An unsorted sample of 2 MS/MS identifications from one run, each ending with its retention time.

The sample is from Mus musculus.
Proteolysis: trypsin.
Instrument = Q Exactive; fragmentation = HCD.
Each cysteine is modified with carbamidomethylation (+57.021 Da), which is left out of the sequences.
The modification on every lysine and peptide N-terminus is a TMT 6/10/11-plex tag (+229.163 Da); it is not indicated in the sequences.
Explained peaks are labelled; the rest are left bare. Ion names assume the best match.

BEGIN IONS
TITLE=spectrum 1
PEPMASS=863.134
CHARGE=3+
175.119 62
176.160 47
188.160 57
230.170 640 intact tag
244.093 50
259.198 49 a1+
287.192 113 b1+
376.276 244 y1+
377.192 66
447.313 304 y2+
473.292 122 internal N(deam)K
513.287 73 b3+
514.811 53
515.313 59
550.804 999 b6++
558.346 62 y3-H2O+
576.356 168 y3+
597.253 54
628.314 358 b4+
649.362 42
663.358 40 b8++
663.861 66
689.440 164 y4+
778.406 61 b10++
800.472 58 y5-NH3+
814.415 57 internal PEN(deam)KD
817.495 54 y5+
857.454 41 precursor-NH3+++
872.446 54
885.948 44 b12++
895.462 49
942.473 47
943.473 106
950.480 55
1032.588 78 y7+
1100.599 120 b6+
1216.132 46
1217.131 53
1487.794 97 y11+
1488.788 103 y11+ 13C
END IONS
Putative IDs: {"GPEN(deam)KDPQTESQQLEAK": 0.99}
Retention time: 32.8 min

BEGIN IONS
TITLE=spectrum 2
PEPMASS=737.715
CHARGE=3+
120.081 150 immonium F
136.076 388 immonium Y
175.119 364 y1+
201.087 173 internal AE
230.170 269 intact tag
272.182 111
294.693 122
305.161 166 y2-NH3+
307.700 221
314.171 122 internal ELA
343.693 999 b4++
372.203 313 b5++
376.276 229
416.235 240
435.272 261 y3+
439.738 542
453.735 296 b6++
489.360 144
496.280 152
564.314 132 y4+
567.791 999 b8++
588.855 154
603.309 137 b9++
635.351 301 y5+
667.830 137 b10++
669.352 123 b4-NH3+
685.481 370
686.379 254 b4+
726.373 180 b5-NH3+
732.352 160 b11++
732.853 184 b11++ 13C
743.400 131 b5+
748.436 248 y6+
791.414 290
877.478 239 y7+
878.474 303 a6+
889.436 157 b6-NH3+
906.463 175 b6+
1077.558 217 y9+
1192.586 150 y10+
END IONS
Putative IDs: {"RNADGYIDAEELAEIFR": 0.99}
Retention time: 55.7 min